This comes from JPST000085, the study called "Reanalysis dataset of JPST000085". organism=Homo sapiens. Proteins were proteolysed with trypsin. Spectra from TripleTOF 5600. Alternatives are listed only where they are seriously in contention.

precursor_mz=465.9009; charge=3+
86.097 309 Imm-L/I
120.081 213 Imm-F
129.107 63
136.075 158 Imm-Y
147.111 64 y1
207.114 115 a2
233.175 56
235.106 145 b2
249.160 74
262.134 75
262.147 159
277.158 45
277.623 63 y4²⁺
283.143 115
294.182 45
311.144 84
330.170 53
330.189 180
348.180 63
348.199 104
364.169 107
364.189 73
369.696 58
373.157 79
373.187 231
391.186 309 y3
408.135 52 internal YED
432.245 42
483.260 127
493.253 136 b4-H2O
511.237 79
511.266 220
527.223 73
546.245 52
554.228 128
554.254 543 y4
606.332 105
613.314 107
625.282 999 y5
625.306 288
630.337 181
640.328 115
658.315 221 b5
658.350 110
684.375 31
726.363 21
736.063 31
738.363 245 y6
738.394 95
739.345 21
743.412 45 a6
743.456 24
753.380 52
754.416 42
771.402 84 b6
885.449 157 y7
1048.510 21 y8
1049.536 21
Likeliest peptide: FSLYFLAYEDK 0.99
Precursor error: +3.6 ppm; Source protein: Lactoylglutathione lyase (GLO1, Q04760); Residues: 68-78